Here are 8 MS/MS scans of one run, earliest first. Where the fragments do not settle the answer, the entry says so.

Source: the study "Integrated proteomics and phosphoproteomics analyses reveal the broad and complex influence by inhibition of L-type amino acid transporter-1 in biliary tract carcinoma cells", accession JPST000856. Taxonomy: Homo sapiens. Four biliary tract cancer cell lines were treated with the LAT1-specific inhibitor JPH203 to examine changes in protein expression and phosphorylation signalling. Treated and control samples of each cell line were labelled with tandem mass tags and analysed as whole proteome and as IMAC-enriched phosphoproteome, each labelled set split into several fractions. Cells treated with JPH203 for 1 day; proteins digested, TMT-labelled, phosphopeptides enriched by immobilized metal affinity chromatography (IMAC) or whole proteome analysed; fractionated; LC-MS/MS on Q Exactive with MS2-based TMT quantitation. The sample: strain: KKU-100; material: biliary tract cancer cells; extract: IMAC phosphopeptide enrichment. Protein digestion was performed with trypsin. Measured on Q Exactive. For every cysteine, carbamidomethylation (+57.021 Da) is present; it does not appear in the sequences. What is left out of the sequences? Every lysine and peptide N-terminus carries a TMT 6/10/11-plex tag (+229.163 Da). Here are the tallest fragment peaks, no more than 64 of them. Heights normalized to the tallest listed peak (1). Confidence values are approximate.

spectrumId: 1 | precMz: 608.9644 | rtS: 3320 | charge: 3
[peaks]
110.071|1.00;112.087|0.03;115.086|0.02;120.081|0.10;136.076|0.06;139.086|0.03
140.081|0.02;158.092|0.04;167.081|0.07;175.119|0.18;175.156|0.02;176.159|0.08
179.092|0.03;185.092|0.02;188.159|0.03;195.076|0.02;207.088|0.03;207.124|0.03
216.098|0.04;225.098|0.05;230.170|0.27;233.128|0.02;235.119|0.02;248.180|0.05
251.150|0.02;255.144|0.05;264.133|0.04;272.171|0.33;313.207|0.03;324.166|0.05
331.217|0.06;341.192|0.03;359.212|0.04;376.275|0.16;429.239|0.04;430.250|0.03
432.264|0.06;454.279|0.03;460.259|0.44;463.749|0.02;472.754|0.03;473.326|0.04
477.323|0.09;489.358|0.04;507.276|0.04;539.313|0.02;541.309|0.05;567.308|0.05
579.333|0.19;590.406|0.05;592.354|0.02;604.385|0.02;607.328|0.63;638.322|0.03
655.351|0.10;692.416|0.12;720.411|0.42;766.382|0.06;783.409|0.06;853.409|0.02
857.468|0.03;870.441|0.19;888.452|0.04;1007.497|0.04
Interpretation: TEFLHSQNSLS[Phospho]PR
Match confidence: probable
Observed mass: 1823.871 Da
What each peak is:
110.071	imm(H)
112.087	imm(R-NH3)
120.081	imm(F)
158.092	y1-NH3
175.119	y1
207.088	int. HS-H2O
216.098	int. SQ
225.098	int. HS
230.170	cleaved tag
251.150	int. LH
255.144	y2-NH3
272.171	y2
331.217	b1
341.192	y3-H3PO4
429.239	b5^2
432.264	a2
454.279	y4-H3PO4
460.259	b2
463.749	b6-H2O^2
472.754	b6^2
541.309	y5-H3PO4
579.333	a3
607.328	b3
655.351	y6-H3PO4
692.416	a4
720.411	b4
783.409	y7-H3PO4
857.468	b5
870.441	y8-H3PO4
1007.497	y9-H3PO4

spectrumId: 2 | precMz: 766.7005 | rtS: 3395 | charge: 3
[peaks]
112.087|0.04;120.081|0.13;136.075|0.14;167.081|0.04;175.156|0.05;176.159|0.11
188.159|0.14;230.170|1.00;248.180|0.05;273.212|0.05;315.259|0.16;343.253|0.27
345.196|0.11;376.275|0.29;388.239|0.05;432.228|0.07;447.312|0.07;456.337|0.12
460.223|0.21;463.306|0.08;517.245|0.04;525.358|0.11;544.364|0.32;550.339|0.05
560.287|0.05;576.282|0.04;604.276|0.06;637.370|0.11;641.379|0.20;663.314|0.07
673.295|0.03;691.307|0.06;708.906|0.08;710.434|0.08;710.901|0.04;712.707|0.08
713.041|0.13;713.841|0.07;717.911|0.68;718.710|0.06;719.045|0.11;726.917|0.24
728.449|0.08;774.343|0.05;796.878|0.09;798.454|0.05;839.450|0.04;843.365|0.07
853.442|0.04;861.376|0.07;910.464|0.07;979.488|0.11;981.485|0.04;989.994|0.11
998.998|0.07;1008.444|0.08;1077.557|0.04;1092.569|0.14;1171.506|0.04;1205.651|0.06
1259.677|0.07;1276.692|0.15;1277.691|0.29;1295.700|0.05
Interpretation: DDGSSM[Oxidation]S[Phospho]FYVRPSPAK
Match confidence: possible
Runners-up: DDGSSM[Oxidation]SFY[Phospho]VRPSPAK, unlikely; DDGSSM[Oxidation]SFYVRPS[Phospho]PAK, unlikely
The doubt is over which residue is modified.
Observed mass: 2297.080 Da
What each peak is (top candidate):
112.087	imm(R-NH3)
120.081	imm(F)
136.075	imm(Y)
230.170	cleaved tag
345.196	b1
376.275	y1
432.228	a2
447.312	y2
460.223	b2
517.245	b3
544.364	y3
576.282	a4
604.276	b4
663.314	a5
673.295	b5-H2O
691.307	b5
710.434	y5-H2O
728.449	y5
774.343	b6-CH4SO

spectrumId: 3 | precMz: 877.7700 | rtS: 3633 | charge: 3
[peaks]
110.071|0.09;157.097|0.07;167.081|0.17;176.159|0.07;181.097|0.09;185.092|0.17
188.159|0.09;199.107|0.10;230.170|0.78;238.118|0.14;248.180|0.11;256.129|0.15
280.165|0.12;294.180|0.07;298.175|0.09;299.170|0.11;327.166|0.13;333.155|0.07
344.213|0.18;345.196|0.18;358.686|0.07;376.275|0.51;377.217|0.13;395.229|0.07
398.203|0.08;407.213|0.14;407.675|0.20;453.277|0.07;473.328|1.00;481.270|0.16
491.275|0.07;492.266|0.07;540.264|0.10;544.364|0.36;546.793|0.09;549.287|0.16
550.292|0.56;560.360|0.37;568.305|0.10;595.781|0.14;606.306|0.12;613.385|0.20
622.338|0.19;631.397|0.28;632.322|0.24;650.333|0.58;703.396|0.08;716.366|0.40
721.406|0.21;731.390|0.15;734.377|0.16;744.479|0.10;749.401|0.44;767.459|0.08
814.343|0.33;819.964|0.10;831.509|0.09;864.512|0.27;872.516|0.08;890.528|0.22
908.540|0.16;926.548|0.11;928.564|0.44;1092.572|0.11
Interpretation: NHSPS[Phospho]PPVT[Phospho]PTGAAPSLASPK
Match confidence: possible
Runners-up: NHS[Phospho]PSPPVT[Phospho]PTGAAPSLASPK, unlikely; NHS[Phospho]PS[Phospho]PPVTPTGAAPSLASPK, unlikely; NHSPS[Phospho]PPVTPT[Phospho]GAAPSLASPK, unlikely
The doubt is over which residue is modified.
Observed mass: 2630.288 Da
What each peak is (top candidate):
110.071	imm(H)
230.170	cleaved tag
238.118	int. PTG-H2O
256.129	int. PTG
280.165	int. PSL-H2O
294.180	int. PPV
298.175	int. PSL
327.166	int. PTGA
344.213	b1
376.275	y1
398.203	int. PTGAA
407.675	b5-H2O^2
453.277	a2
473.328	y2
481.270	b2
550.292	b3-H2O
560.360	y3
568.305	b3
613.385	y4-H2O
631.397	y4
734.377	b5-H3PO4
744.479	y5
814.343	b5-H2O
831.509	y6
928.564	y7

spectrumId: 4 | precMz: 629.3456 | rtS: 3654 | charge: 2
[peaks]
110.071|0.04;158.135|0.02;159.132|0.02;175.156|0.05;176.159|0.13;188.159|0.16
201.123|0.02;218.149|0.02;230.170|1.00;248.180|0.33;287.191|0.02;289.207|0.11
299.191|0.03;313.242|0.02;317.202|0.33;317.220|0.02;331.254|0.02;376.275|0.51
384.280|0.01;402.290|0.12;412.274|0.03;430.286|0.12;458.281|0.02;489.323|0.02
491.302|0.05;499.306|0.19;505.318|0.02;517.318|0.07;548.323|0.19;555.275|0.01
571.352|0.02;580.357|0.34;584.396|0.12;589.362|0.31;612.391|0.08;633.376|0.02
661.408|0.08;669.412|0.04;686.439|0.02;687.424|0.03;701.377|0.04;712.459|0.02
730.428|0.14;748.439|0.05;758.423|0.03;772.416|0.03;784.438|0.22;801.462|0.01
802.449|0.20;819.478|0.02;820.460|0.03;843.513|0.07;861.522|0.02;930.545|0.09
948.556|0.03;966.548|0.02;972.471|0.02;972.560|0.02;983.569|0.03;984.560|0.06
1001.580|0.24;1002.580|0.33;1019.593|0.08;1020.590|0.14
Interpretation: SLS[Phospho]LGDK
Match confidence: confident
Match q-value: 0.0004; Observed mass: 1256.677 Da
What each peak is:
230.170	cleaved tag
289.207	a1
317.202	b1
376.275	y1
402.290	a2
412.274	b2-H2O
430.286	b2
491.302	y2
499.306	b3-H3PO4
548.323	y3
580.357	precursor-H3PO4^2
612.391	b4-H3PO4
661.408	y4
669.412	b5-H3PO4
730.428	y5-H3PO4
784.438	b6-H3PO4
843.513	y6-H3PO4

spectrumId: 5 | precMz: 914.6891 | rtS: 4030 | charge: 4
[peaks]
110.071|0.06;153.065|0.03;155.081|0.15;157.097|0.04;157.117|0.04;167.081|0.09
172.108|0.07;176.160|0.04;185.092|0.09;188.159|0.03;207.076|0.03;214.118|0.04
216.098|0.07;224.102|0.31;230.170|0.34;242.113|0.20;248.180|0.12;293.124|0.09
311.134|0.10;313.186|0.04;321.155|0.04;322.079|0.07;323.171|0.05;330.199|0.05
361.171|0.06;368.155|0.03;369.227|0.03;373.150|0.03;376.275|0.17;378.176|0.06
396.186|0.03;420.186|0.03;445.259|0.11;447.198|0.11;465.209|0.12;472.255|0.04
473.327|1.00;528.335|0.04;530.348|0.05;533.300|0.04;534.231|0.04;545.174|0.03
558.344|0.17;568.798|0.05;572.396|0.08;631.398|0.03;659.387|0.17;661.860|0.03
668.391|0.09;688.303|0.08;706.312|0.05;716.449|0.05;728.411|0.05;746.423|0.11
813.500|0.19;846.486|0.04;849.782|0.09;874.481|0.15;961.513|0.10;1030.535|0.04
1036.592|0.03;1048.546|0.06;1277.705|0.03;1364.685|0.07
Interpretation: TNLTSQSSTTNLPGS[Phospho]PGSPGSPGSPGS[Phospho]PGSVPK
Match confidence: unlikely
Runners-up: TNLTSQSSTTNLPGSPGS[Phospho]PGSPGSPGS[Phospho]PGSVPK, unlikely; TNLTSQSSTTNLPGSPGSPGS[Phospho]PGSPGS[Phospho]PGSVPK, unlikely; TNLTSQSSTTNLPGS[Phospho]PGSPGSPGS[Phospho]PGSPGSVPK, unlikely
The doubt is over which residue is modified.
Observed mass: 3654.727 Da
What each peak is (top candidate):
155.081	int. PG
157.097	int. SP-CO
167.081	int. SP-H2O
185.092	int. SP
216.098	int. SQ
224.102	int. PGS-H2O
230.170	cleaved tag
242.113	int. PGS
322.079	int. PGS[Phospho]
376.275	y1
396.186	int. PGSPG
445.259	b2
473.327	y2
530.348	a3
558.344	b3
572.396	y3
631.398	a4
659.387	b4
716.449	y5
728.411	b5-H2O
746.423	b5
813.500	y6
846.486	a6
874.481	b6
961.513	b7
1030.535	b8-H2O
1036.592	y9-H3PO4
1048.546	b8
1277.705	y12-H3PO4
1364.685	b11

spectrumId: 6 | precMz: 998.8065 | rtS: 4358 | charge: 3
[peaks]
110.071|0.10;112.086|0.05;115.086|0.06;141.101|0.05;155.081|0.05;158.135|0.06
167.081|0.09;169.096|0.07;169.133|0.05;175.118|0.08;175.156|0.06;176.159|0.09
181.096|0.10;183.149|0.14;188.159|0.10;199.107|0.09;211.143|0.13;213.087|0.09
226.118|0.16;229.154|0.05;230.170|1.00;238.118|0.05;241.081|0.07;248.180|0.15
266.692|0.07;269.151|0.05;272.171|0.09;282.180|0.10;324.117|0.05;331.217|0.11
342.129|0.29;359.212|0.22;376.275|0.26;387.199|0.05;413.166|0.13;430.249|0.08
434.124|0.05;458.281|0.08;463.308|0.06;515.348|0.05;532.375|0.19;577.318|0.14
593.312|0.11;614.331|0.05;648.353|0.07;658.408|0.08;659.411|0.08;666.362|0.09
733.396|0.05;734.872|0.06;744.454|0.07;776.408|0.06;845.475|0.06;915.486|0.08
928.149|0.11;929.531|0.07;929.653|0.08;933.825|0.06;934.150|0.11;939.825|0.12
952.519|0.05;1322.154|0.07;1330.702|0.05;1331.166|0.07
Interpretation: EAFAQRPSS[Phospho]APDLMCLS[Phospho]PDRK
Match confidence: possible
Runners-up: EAFAQRPS[Phospho]SAPDLMCLS[Phospho]PDRK, possible
The doubt is over which residue is modified.
Observed mass: 2993.398 Da
What each peak is (top candidate):
112.086	imm(R-NH3)
230.170	cleaved tag
266.692	y2^2
331.217	a1
359.212	b1
376.275	y1
430.249	b2
515.348	y2-NH3
532.375	y2
577.318	b3
593.312	b9-H3PO4^2
648.353	b4
734.872	b12-H3PO4^2
744.454	y4
776.408	b5
915.486	b6-NH3
1330.702	y9-H3PO4

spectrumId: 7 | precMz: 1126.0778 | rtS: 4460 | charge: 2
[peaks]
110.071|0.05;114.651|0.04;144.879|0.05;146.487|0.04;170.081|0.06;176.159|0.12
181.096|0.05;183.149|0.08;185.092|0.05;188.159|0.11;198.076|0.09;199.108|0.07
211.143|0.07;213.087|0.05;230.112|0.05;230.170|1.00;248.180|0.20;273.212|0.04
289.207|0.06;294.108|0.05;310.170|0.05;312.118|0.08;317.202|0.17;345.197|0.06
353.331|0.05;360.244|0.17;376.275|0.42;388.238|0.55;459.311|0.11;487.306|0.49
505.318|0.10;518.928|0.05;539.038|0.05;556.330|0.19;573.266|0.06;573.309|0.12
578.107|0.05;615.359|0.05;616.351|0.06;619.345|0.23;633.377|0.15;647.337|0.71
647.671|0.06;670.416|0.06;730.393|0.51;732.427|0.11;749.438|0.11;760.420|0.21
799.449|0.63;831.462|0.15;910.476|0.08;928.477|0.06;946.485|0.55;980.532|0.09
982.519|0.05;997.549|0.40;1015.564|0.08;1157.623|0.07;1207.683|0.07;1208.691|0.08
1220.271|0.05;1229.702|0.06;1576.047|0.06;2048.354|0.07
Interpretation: SAVCIADPLPTPS[Phospho]QEK
Match confidence: probable
Runners-up: SAVCIADPLPT[Phospho]PSQEK, unlikely
The doubt is over which residue is modified.
Observed mass: 2250.141 Da
What each peak is (top candidate):
181.096	int. PT-H2O
183.149	int. PL-CO
185.092	int. DP-CO
199.108	int. PT
211.143	int. PL
213.087	int. DP
230.170	cleaved tag
289.207	a1
317.202	b1
360.244	a2
376.275	y1
388.238	b2
459.311	a3
487.306	b3
505.318	y2
615.359	y3-H2O
616.351	y3-NH3
619.345	a4
633.377	y3
647.337	b4
732.427	a5
760.420	b5
799.449	y5-H3PO4
831.462	b6
928.477	b7-H2O
946.485	b7
997.549	y7-H3PO4
1207.683	y9-H3PO4
1208.691	y9-H3PO4+i

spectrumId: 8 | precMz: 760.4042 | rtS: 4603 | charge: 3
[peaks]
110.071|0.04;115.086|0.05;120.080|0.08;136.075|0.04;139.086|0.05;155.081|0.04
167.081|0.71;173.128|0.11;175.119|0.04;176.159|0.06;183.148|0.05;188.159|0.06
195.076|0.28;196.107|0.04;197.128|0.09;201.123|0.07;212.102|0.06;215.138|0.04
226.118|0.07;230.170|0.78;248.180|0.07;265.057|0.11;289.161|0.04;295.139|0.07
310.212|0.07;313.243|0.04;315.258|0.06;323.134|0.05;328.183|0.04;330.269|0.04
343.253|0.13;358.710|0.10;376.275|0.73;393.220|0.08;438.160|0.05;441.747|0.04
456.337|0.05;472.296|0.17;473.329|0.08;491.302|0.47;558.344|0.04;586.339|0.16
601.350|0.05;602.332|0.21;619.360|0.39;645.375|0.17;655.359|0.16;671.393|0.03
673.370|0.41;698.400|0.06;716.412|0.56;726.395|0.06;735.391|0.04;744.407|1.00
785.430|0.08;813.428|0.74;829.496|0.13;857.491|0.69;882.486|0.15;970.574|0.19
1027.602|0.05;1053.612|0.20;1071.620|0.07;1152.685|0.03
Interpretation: LENSALLTVEPS[Phospho]PQDK
Match confidence: confident
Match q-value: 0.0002; Observed mass: 2278.191 Da
What each peak is:
173.128	int. TV-CO
197.128	int. LT-H2O
201.123	int. TV
215.138	int. LT
226.118	int. PQ
230.170	cleaved tag
265.057	int. PS[Phospho]
315.258	a1
343.253	b1
358.710	y4^2
376.275	y1
393.220	y5-H3PO4^2
441.747	y6-H3PO4^2
472.296	b2
491.302	y2
558.344	a3
586.339	b3
601.350	y3-H2O
602.332	y3-NH3
619.360	y3
645.375	a4
655.359	b4-H2O
673.370	b4
698.400	y4-H2O
716.412	y4
726.395	b5-H2O
744.407	b5
785.430	y5-H3PO4
829.496	a6
857.491	b6
882.486	y6-H3PO4
970.574	b7
1053.612	b8-H2O
1071.620	b8
1152.685	b9-H2O